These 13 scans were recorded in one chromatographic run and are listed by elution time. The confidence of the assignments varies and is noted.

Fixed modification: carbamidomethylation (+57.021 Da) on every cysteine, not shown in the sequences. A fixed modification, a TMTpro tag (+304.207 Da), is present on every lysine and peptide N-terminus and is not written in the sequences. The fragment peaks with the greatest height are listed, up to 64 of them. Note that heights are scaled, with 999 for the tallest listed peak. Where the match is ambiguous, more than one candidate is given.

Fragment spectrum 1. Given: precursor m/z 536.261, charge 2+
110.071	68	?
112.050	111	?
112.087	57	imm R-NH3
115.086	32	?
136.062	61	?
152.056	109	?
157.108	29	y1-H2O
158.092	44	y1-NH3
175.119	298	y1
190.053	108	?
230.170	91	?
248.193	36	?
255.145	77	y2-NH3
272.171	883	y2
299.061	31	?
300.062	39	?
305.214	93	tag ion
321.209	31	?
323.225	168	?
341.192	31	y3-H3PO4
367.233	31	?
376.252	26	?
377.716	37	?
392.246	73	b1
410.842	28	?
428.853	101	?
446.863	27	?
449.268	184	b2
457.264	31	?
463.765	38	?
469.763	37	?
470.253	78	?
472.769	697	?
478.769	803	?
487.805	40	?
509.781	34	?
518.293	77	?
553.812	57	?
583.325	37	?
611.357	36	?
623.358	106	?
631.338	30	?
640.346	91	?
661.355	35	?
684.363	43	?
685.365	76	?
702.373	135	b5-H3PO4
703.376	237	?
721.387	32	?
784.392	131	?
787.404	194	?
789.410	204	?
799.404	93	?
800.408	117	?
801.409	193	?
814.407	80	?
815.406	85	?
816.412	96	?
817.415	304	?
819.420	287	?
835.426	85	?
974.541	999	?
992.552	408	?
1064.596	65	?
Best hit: SGPSS(ph)PR, strong, 90%

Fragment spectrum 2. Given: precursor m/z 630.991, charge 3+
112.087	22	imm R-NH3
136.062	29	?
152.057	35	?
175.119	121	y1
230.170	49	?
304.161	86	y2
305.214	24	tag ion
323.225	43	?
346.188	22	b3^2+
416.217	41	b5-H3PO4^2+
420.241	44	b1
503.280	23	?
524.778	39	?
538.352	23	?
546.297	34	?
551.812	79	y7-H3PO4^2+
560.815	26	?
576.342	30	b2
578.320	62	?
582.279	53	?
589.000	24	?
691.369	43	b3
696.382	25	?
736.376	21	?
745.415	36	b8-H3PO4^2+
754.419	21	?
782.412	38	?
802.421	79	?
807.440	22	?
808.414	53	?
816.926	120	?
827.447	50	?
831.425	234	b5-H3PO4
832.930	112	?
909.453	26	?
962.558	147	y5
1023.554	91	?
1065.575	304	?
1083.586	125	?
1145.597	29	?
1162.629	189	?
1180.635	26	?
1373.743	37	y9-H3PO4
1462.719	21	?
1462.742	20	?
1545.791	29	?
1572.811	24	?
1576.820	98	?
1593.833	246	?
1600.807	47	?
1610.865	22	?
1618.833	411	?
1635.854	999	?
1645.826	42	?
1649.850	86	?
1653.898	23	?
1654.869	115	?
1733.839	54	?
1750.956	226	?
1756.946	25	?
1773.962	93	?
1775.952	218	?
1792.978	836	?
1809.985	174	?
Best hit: DRDAS(ph)PKEER, strong, 90%

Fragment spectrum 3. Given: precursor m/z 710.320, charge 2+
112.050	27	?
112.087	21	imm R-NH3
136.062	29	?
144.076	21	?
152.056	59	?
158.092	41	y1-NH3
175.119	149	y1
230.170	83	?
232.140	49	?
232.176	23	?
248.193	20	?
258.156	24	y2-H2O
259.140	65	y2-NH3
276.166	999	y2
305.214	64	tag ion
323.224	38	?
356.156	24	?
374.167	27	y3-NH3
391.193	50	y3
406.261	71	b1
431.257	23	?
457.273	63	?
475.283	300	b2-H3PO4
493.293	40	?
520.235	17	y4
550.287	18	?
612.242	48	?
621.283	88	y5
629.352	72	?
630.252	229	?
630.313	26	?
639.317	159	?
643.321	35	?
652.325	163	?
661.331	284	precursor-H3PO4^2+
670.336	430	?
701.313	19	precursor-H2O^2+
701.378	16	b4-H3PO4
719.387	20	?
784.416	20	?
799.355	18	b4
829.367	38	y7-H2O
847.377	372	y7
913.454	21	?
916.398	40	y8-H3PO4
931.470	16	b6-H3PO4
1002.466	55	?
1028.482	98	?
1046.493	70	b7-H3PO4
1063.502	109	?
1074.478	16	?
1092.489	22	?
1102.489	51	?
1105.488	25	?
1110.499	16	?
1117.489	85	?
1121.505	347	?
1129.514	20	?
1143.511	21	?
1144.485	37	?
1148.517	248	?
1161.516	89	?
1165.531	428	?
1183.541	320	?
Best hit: TS(ph)PETEDTR, very strong, 99%

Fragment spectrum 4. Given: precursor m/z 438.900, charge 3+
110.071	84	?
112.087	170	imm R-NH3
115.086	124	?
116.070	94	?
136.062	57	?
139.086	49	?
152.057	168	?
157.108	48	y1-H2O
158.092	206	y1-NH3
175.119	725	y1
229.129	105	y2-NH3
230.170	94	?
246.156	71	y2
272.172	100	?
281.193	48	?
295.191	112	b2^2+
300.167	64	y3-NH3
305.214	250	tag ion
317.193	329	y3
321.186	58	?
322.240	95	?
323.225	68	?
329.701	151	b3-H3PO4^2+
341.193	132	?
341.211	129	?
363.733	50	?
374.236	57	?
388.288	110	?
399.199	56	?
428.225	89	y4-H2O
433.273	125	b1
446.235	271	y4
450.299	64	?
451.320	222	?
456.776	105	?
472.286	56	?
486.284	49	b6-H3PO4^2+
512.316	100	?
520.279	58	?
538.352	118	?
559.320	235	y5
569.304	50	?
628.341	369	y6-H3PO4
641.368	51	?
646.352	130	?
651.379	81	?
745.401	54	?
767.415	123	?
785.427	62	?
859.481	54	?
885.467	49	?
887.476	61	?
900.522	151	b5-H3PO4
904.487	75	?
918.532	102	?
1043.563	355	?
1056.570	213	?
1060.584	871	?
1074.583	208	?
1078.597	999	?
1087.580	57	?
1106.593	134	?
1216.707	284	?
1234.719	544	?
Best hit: QRS(ph)LEAAR, very strong, 99%

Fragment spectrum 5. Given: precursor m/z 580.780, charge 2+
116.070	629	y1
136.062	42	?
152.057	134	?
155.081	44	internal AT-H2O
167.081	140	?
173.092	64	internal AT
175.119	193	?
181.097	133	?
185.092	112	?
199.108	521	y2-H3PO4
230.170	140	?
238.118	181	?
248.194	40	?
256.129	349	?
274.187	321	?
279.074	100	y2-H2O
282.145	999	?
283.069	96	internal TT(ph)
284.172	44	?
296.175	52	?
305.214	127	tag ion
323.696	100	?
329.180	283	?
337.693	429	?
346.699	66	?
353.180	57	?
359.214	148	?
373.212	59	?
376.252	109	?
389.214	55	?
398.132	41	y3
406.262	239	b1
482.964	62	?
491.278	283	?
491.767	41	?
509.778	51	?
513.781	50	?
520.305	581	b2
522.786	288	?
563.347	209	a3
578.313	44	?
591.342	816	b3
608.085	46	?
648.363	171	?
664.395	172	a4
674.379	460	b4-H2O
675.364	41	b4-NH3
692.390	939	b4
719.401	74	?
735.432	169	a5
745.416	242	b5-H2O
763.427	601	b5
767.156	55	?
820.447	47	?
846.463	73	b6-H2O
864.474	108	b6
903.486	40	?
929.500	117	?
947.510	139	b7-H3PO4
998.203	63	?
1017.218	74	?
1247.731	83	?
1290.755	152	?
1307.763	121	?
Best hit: TNATATT(ph)P, very strong, 99%

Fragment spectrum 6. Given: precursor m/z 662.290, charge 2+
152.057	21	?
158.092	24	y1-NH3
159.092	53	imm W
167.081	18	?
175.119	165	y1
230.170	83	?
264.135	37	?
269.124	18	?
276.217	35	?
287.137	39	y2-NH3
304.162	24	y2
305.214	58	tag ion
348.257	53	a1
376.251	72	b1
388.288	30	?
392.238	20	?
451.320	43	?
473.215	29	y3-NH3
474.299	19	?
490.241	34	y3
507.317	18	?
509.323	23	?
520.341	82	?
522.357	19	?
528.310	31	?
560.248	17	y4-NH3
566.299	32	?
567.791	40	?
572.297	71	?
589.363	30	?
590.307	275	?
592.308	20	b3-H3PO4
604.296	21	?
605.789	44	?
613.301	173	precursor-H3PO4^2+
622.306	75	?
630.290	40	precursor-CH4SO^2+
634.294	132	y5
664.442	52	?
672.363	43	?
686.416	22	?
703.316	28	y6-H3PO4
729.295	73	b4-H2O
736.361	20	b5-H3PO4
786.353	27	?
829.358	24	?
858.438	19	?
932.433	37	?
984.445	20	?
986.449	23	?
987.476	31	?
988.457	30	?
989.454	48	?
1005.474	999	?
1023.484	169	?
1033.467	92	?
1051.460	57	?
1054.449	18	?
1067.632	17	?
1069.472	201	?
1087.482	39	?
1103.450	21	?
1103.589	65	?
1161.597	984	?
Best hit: AM(ox)S(ph)GSWER, very strong, 99%

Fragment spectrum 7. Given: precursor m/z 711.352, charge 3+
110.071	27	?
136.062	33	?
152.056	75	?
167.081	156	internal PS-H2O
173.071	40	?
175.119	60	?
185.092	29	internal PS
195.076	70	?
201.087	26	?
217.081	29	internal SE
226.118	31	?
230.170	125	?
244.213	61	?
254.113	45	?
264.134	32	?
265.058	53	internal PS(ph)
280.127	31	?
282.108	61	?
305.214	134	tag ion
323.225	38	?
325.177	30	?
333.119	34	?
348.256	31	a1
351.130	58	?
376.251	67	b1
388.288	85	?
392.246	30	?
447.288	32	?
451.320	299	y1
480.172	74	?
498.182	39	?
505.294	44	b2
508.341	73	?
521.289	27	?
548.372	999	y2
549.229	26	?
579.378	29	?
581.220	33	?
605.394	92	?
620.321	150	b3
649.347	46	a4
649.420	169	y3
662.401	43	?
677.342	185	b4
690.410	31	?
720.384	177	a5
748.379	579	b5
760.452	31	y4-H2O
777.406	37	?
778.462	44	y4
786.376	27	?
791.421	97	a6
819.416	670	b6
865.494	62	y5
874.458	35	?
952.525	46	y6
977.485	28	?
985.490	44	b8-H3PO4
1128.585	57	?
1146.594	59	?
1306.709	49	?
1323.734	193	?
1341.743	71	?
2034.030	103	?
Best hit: AEDGAAPS(ph)PSSETPK, very strong, 98%

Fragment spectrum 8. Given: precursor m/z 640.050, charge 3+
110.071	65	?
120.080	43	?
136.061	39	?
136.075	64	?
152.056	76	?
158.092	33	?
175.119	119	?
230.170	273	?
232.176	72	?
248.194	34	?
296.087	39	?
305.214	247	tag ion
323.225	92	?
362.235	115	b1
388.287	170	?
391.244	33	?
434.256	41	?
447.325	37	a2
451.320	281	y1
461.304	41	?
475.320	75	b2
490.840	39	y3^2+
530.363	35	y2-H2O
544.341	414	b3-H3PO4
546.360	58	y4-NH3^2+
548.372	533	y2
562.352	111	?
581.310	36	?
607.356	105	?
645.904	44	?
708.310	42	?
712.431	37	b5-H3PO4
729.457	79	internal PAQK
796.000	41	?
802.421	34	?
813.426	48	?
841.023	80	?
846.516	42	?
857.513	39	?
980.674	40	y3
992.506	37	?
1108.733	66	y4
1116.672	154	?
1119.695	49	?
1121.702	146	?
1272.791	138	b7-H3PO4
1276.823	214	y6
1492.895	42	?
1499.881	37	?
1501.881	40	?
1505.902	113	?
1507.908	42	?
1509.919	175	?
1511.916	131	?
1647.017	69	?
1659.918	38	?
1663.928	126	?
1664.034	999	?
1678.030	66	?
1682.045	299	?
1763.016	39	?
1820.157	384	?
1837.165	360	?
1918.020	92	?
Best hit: GLS(ph)PAQKPK, very strong, 99%

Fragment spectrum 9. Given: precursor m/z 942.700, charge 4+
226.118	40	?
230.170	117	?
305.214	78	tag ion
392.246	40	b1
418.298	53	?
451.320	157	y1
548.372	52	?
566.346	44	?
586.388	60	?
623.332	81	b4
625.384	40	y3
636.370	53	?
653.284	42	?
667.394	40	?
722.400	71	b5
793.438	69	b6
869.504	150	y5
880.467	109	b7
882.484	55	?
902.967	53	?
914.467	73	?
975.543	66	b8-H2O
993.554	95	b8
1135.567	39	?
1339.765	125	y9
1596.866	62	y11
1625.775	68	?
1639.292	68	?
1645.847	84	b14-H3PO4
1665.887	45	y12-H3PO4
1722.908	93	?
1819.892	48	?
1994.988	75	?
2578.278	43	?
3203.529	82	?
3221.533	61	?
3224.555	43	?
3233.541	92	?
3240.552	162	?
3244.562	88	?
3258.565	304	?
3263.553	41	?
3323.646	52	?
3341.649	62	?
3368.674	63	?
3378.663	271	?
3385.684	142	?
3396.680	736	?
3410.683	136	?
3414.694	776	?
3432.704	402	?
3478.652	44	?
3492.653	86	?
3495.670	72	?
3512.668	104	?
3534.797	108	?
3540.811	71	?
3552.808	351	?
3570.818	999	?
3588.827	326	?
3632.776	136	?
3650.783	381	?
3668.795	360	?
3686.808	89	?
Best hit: SSGSVASLPQSDRS(ph)SSSS(ph)QESLNRPFSSK, very weak, 20%; SSGSVASLPQS(ph)DRSSSSS(ph)QESLNRPFSSK, very weak, 15%; SSGSVASLPQSDRSSSS(ph)S(ph)QESLNRPFSSK, very weak, 10%; SSGSVASLPQSDRSSS(ph)SS(ph)QESLNRPFSSK, very weak, 10%
The site of the modification is ambiguous.

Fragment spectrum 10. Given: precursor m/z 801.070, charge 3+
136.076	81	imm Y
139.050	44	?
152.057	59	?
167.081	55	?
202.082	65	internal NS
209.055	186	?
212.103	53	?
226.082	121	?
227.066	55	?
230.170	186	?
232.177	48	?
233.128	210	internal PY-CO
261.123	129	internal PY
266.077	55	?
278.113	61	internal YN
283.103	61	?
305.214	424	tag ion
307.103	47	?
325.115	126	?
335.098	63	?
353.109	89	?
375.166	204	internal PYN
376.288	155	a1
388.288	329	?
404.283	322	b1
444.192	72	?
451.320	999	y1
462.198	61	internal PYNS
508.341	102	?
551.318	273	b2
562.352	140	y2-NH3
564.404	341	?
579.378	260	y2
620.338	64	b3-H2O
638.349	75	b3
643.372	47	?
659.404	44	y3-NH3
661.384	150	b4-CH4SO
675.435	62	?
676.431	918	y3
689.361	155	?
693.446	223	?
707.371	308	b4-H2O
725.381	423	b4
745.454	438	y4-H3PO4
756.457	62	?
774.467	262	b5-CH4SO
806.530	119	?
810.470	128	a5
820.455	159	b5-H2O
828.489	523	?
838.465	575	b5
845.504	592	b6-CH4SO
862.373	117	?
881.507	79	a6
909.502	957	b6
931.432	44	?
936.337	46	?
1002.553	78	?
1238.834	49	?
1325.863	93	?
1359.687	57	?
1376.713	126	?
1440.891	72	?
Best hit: VM(ox)SSLAPYNSSTS(ph)PQK, strong, 90%

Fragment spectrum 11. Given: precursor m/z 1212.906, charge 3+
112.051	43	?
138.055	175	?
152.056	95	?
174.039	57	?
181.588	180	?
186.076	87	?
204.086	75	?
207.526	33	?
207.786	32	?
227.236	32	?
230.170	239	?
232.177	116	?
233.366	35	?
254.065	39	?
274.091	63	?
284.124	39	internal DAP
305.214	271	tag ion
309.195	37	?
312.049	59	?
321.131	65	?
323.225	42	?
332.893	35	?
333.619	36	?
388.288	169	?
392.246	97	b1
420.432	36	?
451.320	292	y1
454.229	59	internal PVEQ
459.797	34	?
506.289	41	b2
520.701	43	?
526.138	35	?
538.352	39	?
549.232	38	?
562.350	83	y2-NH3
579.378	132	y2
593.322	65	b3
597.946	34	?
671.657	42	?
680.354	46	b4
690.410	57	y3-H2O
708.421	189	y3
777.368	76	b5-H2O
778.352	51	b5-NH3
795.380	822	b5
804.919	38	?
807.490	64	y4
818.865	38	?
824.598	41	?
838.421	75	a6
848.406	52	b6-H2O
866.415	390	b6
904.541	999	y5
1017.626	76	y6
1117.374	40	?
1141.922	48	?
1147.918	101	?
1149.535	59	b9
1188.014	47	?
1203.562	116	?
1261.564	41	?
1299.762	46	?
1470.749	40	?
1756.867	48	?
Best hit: SNSSDAPGEES(ph)S(ph)SETEKEIPVEQK, very weak, 25%; SNSSDAPGEES(ph)SS(ph)ETEKEIPVEQK, very weak, 20%; SNSSDAPGEESS(ph)S(ph)ETEKEIPVEQK, very weak, 20%; SNSSDAPGEES(ph)SSET(ph)EKEIPVEQK, very weak, 15%
The site of the modification is ambiguous.

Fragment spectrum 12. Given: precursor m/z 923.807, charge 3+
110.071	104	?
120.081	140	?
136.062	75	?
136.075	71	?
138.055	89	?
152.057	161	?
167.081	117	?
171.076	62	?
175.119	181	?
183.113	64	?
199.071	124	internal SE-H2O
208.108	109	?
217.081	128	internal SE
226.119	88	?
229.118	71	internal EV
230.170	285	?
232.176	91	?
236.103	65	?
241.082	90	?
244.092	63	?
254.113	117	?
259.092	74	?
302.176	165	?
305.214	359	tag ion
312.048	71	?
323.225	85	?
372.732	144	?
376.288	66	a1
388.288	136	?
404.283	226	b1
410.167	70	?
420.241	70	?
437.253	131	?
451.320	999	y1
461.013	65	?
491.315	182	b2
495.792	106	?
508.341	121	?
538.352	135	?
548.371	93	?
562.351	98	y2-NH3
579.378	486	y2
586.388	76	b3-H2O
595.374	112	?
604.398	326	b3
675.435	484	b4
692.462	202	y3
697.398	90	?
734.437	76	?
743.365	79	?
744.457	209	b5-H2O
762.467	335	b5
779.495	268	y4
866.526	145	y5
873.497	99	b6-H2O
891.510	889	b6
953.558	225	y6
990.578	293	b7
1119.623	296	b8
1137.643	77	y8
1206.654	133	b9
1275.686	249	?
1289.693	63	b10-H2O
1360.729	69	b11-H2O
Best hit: VSIASEVESTASS(ph)PSSSSLQK, moderate, 75%; VSIASEVESTAS(ph)SPSSSSLQK, very weak, 15%; VSIASEVEST(ph)ASSPSSSSLQK, very weak, 10%
The site of the modification is ambiguous.

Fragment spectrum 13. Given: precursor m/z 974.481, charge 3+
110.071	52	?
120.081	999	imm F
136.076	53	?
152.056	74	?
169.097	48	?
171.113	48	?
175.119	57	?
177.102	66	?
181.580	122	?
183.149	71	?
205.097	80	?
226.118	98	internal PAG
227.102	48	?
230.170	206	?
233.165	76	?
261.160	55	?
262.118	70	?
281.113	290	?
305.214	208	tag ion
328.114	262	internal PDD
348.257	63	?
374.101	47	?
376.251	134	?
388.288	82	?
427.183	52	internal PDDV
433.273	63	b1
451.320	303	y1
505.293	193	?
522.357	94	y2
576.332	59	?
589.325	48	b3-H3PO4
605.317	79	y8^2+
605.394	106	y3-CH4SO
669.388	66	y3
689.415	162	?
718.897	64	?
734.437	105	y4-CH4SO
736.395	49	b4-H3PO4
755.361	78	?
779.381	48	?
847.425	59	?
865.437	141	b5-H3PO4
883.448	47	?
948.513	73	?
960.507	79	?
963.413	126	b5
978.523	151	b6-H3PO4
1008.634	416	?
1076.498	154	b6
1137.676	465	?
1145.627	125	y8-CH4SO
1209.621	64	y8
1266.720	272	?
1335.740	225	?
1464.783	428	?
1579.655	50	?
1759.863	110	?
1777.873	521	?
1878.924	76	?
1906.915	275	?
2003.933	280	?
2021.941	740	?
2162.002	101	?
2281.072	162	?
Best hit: QSS(ph)FEIPDDVPLPAGWEM(ox)AK, weak, 45%; QS(ph)SFEIPDDVPLPAGWEM(ox)AK, weak, 45%
The site of the modification is ambiguous.

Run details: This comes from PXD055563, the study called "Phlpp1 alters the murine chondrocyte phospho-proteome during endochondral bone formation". Sampled organism(s): Mus musculus. Experimental condition: material: chondrocytes; extract: phosphopeptide enriched (Fe-NTA); fraction: 09. Protease used: trypsin. Instrument for these spectra: Orbitrap Fusion Lumos.